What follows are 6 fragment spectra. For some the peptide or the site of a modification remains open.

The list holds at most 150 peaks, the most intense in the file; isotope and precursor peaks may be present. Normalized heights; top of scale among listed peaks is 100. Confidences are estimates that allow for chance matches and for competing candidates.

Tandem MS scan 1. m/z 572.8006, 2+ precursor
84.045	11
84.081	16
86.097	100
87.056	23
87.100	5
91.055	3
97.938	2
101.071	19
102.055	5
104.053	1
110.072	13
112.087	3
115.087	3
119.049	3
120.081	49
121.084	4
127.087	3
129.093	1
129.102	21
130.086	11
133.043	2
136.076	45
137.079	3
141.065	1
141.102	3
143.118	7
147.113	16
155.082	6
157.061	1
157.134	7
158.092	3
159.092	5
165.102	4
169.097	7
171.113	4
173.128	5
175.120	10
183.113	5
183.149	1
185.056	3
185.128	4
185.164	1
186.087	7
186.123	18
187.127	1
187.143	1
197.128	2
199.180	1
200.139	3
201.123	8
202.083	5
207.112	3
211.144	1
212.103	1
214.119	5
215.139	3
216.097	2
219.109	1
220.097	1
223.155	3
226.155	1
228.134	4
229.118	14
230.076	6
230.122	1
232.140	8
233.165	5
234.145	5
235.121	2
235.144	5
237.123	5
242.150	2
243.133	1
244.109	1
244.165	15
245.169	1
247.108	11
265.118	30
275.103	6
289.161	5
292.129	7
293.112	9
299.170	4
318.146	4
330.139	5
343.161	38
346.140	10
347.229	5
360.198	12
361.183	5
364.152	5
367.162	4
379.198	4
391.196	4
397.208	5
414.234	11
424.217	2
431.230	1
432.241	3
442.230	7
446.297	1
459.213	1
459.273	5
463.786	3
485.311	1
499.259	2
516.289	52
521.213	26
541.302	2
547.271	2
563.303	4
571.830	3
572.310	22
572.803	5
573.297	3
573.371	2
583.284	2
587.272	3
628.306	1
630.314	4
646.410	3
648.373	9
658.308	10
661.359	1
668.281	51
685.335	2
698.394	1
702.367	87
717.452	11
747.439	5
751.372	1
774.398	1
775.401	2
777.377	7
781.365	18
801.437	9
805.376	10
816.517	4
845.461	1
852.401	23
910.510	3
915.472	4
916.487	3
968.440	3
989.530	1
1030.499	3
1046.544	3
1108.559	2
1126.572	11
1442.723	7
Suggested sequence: LDNVWGVAGGR picked at isotope +1 [very strong]
Chemical formula: C50H78N16O15
Protein: Programmed cell death protein 4 (NEMVEDRAFT_v1g233387, A7SMV1)
Neutral mass: 1143.587 Da (M+1 peak)
Stretches of unproven order: none
Peaks accounted for:
86.097: imm(L/I)
87.056: imm(N)
87.100: imm(L/I) iso1
112.087: imm(R-NH3)
158.092: y1-NH3
159.092: imm(W)
175.120: y1
186.087: internal AGG
201.123: a2
228.134: internal GVA
229.118: b2
230.122: b2 iso1
232.140: y2
289.161: y3
343.161: b3
360.198: y4
414.234: a4
424.217: b4-H2O
442.230: b4
459.273: y5
499.259: y6-NH3
516.289: y6
628.306: b5
685.335: b6
702.367: y7
801.437: y8
915.472: y9
1030.499: y10

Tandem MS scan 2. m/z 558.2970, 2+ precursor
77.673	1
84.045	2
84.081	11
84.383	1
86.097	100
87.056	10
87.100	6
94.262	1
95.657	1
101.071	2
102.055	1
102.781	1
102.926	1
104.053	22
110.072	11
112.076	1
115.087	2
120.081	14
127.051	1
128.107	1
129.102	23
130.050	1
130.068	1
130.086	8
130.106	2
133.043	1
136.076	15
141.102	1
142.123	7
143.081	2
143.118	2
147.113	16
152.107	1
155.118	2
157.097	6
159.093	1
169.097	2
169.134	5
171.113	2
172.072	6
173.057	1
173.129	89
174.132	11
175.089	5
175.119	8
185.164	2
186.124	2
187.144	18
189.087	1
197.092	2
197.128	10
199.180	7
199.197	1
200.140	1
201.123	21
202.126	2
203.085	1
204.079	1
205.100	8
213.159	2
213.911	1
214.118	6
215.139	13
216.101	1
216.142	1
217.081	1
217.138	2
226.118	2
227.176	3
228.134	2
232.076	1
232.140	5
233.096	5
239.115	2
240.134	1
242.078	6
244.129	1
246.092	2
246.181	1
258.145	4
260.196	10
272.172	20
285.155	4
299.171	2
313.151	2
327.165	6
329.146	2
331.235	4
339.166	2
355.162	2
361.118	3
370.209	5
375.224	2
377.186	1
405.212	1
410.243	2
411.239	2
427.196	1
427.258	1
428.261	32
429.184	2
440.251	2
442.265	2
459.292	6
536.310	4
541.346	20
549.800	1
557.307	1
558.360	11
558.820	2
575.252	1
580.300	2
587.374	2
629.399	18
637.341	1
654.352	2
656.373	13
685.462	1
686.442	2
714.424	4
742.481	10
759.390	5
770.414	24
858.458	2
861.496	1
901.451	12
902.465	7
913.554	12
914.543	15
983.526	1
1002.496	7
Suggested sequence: ITMNDLPVGR [very strong]
Chemical formula: C47H82N14O15S
Error: -0.9 ppm
Protein: thioredoxin-dependent peroxiredoxin (NEMVEDRAFT_v1g188090, A7SC77)
Neutral mass: 1114.579 Da
Stretches of unproven order: P7-V8
Peaks accounted for:
86.097: imm(L/I)
87.056: imm(N)
87.100: imm(L/I) iso1
104.053: imm(M)
175.119: y1
187.144: a2
197.128: b2-H2O
215.139: b2
216.142: b2 iso1
232.140: y2
361.118: internal MND
411.239: y4-NH3
428.261: y4
541.346: y5
575.252: b5
656.373: y6
770.414: y7
901.451: y8
1002.496: y9

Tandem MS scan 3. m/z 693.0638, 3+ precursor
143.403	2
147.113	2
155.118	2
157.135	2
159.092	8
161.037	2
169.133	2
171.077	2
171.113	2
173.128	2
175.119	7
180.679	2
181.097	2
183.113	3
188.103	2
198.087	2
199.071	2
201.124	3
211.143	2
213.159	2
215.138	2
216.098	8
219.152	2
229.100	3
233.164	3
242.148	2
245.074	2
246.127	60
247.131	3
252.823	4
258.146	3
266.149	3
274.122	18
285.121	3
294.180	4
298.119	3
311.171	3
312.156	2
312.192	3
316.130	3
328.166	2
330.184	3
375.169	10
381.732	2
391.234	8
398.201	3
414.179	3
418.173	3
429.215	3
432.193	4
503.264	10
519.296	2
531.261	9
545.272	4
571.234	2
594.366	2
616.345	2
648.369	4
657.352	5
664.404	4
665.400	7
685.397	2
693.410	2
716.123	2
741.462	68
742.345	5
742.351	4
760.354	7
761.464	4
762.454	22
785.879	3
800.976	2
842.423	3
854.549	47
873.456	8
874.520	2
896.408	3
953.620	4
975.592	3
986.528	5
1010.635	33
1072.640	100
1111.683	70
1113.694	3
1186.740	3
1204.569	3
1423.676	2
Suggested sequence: QSLFSQSLLPTILKEPFK picked at isotope +1 [very strong]
Chemical formula: C98H158N22O27
Protein: Protoporphyrinogen oxidase (NEMVEDRAFT_v1g207217, A7S5R2)
Neutral mass: 2076.170 Da (M+1 peak)
Stretches of unproven order: Q1-S2, S5-L9, T11-I12, K14-E15
Peaks accounted for:
147.113: y1
188.103: a2
198.087: b2-H2O
199.071: b2-NH3
216.098: b2
294.180: y2
311.171: b3-H2O
312.156: b3-NH3
312.192: internal LPT
391.234: y3
545.272: b5-H2O
648.369: y5
760.354: b7-H2O
761.464: y6
800.976: y14++
873.456: b8-H2O
874.520: y15++
975.592: y8
986.528: b9-H2O
1072.640: y9

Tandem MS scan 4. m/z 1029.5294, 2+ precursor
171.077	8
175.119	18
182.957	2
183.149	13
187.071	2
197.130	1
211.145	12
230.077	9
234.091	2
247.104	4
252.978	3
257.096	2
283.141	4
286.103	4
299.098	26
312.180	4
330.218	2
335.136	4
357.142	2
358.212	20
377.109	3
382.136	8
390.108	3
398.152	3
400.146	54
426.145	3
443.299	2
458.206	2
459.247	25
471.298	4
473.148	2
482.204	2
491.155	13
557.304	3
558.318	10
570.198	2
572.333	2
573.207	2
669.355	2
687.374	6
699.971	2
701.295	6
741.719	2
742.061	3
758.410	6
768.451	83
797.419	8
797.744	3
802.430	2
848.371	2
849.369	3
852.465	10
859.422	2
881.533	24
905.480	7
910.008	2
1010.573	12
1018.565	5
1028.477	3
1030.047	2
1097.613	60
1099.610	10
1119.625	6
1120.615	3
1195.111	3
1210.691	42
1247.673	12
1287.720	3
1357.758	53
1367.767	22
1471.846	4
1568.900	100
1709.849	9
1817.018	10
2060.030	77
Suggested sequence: [Carbamyl]-ADC[Carbamidomethyl]TPIFLSEIPLVFHR [moderate]
Neutral mass: 2057.044 Da
Peaks accounted for:
175.119: y1
183.149: internal PI-CO
211.145: internal PI
230.077: b2
312.180: y2
358.212: internal PIF
390.108: b3
459.247: y3
471.298: internal PIFL
473.148: b4-H2O
491.155: b4
558.318: y4
570.198: b5-H2O
687.374: internal PIFLSE
701.295: b6
768.451: y6
848.371: b7
881.533: y7
1010.573: y8
1097.613: y9
1210.691: y10
1357.758: y11

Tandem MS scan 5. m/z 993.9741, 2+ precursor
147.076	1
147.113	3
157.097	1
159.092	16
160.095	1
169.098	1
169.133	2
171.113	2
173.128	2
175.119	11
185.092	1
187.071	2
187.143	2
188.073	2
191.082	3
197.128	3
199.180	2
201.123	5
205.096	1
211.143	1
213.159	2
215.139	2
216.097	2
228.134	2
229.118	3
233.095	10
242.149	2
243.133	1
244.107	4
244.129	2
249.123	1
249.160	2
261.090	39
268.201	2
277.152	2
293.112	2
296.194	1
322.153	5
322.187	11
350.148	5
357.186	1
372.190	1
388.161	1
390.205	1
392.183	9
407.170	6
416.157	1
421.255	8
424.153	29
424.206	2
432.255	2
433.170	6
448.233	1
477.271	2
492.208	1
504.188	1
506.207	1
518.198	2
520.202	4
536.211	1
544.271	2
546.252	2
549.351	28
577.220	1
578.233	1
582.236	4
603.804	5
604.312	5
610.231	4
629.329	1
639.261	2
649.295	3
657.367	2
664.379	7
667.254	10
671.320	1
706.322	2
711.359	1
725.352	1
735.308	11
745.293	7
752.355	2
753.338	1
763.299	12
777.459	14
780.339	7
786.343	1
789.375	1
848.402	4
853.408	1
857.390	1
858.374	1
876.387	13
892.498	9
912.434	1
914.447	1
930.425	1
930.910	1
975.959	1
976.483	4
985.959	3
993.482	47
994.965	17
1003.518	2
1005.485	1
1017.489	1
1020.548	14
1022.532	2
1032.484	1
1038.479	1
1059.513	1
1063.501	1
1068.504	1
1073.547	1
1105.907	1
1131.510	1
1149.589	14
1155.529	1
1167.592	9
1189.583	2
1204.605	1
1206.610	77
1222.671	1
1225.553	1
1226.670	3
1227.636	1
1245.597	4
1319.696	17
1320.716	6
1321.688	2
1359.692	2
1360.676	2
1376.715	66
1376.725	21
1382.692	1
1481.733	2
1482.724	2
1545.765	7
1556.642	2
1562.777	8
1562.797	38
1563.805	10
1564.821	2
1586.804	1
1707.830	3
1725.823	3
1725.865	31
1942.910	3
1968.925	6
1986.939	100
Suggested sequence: MEYWGLGEQDLDKVFR picked at isotope +1 [very strong]
Chemical formula: C90H132N22O27S
Protein: 2-oxoglutarate dehydrogenase complex component E1 (NEMVEDRAFT_v1g189628, A7SGK7)
Neutral mass: 1985.934 Da (M+1 peak)
Stretches of unproven order: M1-E2, Q9-D10
Peaks accounted for:
159.092: imm(W)
160.095: imm(W) iso1
171.113: internal GL
175.119: y1
187.071: internal GE
201.123: internal DL-CO
228.134: internal GLG
229.118: internal DL
233.095: a2
244.107: internal WG
244.129: internal DK
261.090: b2
293.112: internal EY
322.153: internal YW-CO
322.187: y2
350.148: internal YW
407.170: internal YWG
421.255: y3
424.153: b3
536.211: internal EYWG
549.351: y4
582.236: a4
603.804: y10++
610.231: b4
639.261: a5
664.379: y5
667.254: b5
777.459: y6
780.339: b6
1003.518: y8-NH3
1020.548: y8
1149.589: y9
1189.583: y10-NH3
1206.610: y10
1319.696: y11
1359.692: y12-NH3
1376.715: y12
1545.765: y13-NH3
1562.797: y13
1563.805: y13 iso1
1564.821: y13 iso2
1725.865: y14

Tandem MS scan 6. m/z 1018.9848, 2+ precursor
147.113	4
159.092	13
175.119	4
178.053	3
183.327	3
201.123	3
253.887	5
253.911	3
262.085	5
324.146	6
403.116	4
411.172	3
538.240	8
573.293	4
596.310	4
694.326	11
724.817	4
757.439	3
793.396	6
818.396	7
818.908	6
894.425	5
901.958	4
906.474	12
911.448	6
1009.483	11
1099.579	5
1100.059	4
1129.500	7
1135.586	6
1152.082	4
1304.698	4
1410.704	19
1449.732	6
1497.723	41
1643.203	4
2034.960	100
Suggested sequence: DVWHSFELDLVNYQNR picked at isotope +2 [strong]
Chemical formula: C92H131N25O28
Neutral mass: 2035.955 Da (M+2 peak)
Stretches of unproven order: D1-H4, F6-D9, N12-N15
Peaks accounted for:
159.092: imm(W)
175.119: y1
538.240: b4
694.326: y5
793.396: y6
906.474: y7
1009.483: parent-NH3++
1129.500: b9
1410.704: y11
1497.723: y12
2034.960: parent

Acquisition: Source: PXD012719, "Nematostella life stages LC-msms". The analysed material came from Nematostella vectensis. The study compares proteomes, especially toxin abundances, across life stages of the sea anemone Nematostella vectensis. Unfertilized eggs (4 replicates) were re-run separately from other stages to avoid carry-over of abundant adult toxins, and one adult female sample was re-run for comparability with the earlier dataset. Digestion of the proteins employed trypsin. Acquisition was done on Q Exactive. Processing: isotope clusters collapsed and converted to charge 1; other peaks left as measured.